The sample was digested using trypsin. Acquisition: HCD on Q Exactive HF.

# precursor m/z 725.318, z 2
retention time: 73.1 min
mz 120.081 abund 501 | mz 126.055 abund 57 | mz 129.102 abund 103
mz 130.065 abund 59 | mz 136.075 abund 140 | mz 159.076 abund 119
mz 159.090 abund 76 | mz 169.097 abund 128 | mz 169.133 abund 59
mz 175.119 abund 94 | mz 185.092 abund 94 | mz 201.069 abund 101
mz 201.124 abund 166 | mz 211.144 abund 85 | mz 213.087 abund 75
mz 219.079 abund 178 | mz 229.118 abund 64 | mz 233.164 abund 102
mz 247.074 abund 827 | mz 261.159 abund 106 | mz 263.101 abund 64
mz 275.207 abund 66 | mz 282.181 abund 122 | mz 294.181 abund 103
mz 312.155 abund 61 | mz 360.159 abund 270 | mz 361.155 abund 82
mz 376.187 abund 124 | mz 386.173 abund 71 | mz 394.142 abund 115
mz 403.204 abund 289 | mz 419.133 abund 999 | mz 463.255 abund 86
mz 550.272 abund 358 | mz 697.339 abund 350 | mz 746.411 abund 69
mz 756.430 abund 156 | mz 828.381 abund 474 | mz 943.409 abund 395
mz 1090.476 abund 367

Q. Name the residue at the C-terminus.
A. The residue is arginine (R).

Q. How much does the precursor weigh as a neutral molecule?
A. Result 1448.621 Da; calc: (m/z − 1.00728) × 2.

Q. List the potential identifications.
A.
- MDIFDMFFGGGGR (confident)

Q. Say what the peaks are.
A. 120.081 imm F, 175.119 y1, 201.124 int(DI-CO), 219.079 a2, 229.118 int(DI), 233.164 int(IF-CO), 247.074 b2, 261.159 int(IF), 263.101 int(FD), 360.159 b3, 376.187 int(DIF), 394.142 int(FDM), 403.204 y5, 550.272 y6, 697.339 y7, 828.381 y8, 943.409 y9, 1090.476 y10

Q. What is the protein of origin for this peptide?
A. DnaJ homolog subfamily A member 1 (Dnaja1, P63037), residues 85 to 97; number of other genes with the same peptide: 1.

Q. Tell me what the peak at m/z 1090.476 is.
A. The m/z 1090.476 peak is y10, meaning the last 10 residues (FDMFFGGGGR), charge 1+.